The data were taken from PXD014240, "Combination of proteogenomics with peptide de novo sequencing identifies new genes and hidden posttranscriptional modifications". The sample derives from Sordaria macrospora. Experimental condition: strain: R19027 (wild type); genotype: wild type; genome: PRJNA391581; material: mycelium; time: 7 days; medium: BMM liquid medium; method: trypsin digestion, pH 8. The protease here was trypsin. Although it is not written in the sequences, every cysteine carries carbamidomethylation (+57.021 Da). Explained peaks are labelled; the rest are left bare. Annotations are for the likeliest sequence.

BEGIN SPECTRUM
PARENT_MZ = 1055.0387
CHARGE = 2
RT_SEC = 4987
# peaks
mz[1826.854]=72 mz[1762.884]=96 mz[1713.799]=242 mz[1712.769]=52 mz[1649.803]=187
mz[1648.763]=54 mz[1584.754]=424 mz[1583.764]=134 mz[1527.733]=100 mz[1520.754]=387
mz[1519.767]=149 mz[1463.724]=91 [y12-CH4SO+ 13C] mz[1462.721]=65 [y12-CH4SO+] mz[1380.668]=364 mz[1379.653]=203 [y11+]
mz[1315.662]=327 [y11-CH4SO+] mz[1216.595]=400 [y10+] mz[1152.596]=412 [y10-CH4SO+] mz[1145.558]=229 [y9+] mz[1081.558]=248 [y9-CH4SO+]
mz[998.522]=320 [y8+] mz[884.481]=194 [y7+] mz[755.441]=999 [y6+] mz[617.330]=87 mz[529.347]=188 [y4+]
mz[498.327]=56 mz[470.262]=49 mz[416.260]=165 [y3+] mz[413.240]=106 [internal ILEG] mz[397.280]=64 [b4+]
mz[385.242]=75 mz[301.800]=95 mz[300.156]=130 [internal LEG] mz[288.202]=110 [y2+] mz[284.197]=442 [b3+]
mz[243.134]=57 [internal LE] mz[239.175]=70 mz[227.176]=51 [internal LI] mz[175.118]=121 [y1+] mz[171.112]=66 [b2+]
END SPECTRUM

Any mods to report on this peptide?
Yes: oxidation on M10.

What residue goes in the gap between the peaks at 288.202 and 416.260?
Gap 128.058: glutamine (Q), residue mass 128.059.

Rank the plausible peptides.
GLILEGFYAM(+15.99)NEPELQIR
ID confidence: near certain, 99%